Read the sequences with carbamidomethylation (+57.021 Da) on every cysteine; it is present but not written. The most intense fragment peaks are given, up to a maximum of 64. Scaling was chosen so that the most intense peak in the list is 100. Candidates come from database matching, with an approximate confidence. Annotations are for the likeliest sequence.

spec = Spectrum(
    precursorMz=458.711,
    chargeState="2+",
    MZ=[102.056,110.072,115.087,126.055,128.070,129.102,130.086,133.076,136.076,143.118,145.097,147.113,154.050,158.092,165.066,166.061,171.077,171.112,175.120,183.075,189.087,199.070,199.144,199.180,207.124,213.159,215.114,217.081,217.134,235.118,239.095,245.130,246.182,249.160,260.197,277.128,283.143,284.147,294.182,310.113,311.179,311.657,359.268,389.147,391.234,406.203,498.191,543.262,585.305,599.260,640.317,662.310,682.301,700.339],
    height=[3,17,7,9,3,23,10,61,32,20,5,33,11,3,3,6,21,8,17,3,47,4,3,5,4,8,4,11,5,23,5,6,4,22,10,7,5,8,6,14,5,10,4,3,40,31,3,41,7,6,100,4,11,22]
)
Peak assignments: {"y1 +K": 147.11, "y2 +F": 294.18, "y3 +P": 391.23, "y5 +GH": 585.31, "y6 +D": 700.34, "b2 +SE": 217.08, "y1-H2O": 129.10, "y1-NH3": 130.09, "b2-H2O": 199.07, "a2": 189.09, "int(DGH)": 310.11, "imm(E)": 102.06, "imm(H)": 110.07}
Best candidate: SEDGHPFK (prob. 0.98)
Formula: C40H57N11O14
Theoretical neutral mass: 915.4086 Da
Cleavages seen: 5 of 7
Organism: Danio rerio

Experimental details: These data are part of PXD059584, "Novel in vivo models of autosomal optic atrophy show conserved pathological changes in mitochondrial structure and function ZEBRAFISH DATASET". The sample derives from Danio rerio. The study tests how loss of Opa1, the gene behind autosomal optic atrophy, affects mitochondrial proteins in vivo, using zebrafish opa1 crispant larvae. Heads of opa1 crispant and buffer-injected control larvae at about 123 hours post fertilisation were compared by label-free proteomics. Sample conditions: material: larval heads. The peptides result from digestion with trypsin. Measurements were performed with Q Exactive as the instrument. The peak lists were processed by MaxQuant, which moves fragments of known charge to their 1+ m/z.